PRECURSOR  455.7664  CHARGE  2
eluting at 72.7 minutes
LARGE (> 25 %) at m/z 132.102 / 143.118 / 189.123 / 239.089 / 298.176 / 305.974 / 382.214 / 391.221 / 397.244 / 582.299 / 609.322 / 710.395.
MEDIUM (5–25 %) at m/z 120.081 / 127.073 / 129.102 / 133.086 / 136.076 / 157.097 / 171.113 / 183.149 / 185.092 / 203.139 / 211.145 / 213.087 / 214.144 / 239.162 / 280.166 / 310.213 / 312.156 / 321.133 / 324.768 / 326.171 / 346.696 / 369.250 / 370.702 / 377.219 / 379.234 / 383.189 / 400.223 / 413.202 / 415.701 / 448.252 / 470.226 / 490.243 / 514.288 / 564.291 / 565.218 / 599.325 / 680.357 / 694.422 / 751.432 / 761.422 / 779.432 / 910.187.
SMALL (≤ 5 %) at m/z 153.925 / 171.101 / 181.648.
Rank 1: SPIVPDLGL (prob. 99%)
Mods: none
Monoisotopic mass: 909.5171 Da
Error: +1.2 ppm
Explained intensity: 46%
Bonds covered: 6 of 8
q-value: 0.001
From protein: E3 ubiquitin-protein ligase RNF123 (RNF123, Q5XPI4)
Protein positions: 392-400
Species: Homo sapiens
Observed mass: 909.518 Da
Peak identities: y1 = 132.102 | a2 = 157.097 | y2-H2O = 171.113 | b2 = 185.092 | y2 = 189.123 | b3-H2O = 280.166 | b3 = 298.176 | internal PIV = 310.213 | internal VPD = 312.156 | internal PDL = 326.171 | a4 = 369.250 | b4-H2O = 379.234 | b4 = 397.244 | y5 = 514.288 | b6 = 609.322 | a8 = 751.432 | b8-H2O = 761.422 | b8 = 779.432

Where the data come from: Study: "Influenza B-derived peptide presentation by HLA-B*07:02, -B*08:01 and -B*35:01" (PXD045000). Sampled organism(s): Homo sapiens. Experimental condition: strain: C1R.B*07:02; material: B-lymphoblastoid cells; genotype: transfected with HLA-B*07:02; treatment: uninfected; extract: HLA class I peptides immunopurified with W6/32 antibody; fraction: pool 7. No protease digestion was performed before the peptides were measured. For these measurements the instrument was Q Exactive.